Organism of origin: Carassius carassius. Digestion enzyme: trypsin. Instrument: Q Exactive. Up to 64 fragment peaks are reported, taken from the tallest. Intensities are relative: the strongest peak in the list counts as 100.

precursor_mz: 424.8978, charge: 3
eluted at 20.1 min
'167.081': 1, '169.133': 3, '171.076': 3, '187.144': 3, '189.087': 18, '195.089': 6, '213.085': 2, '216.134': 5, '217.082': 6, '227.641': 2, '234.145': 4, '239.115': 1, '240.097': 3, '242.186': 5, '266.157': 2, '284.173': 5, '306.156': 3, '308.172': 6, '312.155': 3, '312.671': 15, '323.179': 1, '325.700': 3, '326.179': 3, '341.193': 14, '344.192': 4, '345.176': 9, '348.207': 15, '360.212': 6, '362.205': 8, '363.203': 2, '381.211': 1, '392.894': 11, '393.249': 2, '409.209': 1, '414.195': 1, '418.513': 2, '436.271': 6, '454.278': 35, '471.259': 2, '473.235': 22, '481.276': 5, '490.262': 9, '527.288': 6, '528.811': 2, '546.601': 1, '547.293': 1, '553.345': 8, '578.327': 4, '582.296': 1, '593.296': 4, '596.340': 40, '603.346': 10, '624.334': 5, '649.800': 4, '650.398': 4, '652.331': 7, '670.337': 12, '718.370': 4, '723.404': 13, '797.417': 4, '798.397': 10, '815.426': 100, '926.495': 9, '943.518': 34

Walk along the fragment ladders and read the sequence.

In neutral form, the 3+ precursor at m/z 424.8978 has a mass of 1271.672 Da.

y-ion ladder, read starting at the C-terminus, from H2O plus a proton (19.018):
y2 234.145: +215.127 = a gap that could be K + S
y3 362.205: +128.060 = Q
y4 490.262: +128.057 = Q
y5 603.346: +113.084 = L/I
y6 718.370: +115.024 = D
y7 815.426: +97.056 = P
y8 943.518: +128.092 = K
Going from the last y ion to the whole peptide (MH+): 329.16 = unidentified residues

b series from the N-terminal end, starting value H+ (1.007):
b2 217.082: +216.075 = a gap that could be D + T, or E + S
b ion 670.337: +453.255 = unidentified residues

b 217.082 plus y 943.518 differs from the neutral mass plus two protons by 113.09 = L/I

Sequence with mass gaps: (216.075 Da)LKPDLQQ(215.127 Da). L is written for L/I.

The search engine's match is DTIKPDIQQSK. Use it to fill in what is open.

The gap of 216.075 is DT, calculated 216.075.
The gap of 215.127 is SK, calculated 215.127.
The peptide's calculated mass is 1271.672 Da.

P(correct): 99%
What each peak is:
  234.145 y2
  362.205 y3
  490.262 y4
  603.346 y5
  718.370 y6
  815.426 y7
  943.518 y8
  528.811 y9²⁺
  217.082 b2
  670.337 b6
  216.134 y2-H2O
  344.192 y3-H2O
  345.176 y3-NH3
  473.235 y4-NH3
  797.417 y7-H2O
  798.397 y7-NH3
  926.495 y8-NH3
  312.155 b3-H2O
  652.331 b6-H2O
  189.087 a2
  213.085 int(PD)
  242.186 int(IK)